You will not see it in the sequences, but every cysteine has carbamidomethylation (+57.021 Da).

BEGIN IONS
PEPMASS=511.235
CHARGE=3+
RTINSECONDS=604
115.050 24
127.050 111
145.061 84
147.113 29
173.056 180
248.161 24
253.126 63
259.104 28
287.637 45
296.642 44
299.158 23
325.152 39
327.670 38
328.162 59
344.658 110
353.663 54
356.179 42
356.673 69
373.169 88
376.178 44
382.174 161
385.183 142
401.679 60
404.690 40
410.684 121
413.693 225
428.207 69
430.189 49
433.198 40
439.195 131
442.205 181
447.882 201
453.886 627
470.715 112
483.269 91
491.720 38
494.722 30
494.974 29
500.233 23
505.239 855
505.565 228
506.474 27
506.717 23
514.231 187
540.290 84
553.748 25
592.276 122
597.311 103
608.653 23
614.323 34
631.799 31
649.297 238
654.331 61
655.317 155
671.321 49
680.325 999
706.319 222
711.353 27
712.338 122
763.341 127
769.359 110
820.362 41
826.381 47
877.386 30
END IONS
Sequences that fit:
- GDPRTGAGGGGGSPCTK: 99%
Molecular formula: C59H98N22O24S
Cleavages seen: 12 of 16
Observed mass: 1530.683 Da
Peaks accounted for: 115.050 -> int. GG | 145.061 -> a2 | 147.113 -> y1 | 173.056 -> b2 | 248.161 -> y2 | 253.126 -> y4²⁺ | 259.104 -> int. GGGS | 287.637 -> y5-H2O²⁺ | 296.642 -> y5²⁺ | 325.152 -> y6²⁺ | 328.162 -> b7²⁺ | 344.658 -> y7-H2O²⁺ | 353.663 -> y7²⁺ | 356.673 -> b8²⁺ | 373.169 -> y8-H2O²⁺ | 376.178 -> b9-H2O²⁺ | 382.174 -> y8²⁺ | 385.183 -> b9²⁺ | 401.679 -> y9-H2O²⁺ | 404.690 -> b10-H2O²⁺ | 410.684 -> y9²⁺ | 413.693 -> b10²⁺ | 430.189 -> y10-H2O²⁺ | 433.198 -> b11-H2O²⁺ | 439.195 -> y10²⁺ | 442.205 -> b11²⁺ | 453.886 -> y15³⁺ | 470.715 -> b12²⁺ | 483.269 -> int. PRTGA | 505.239 -> y4 | 514.231 -> b13²⁺ | 540.290 -> int. PRTGAG | 553.748 -> y13²⁺ | 592.276 -> y5 | 631.799 -> y14²⁺ | 649.297 -> y6 | 655.317 -> b7 | 671.321 -> y15-H2O²⁺ | 680.325 -> y15²⁺ | 706.319 -> y7 | 712.338 -> b8 | 763.341 -> y8 | 769.359 -> b9 | 820.362 -> y9 | 826.381 -> b10 | 877.386 -> y10

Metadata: Experimental condition: run type: standard. Fragmentation used: HCD. No biological sample was used; the peptides were synthesised.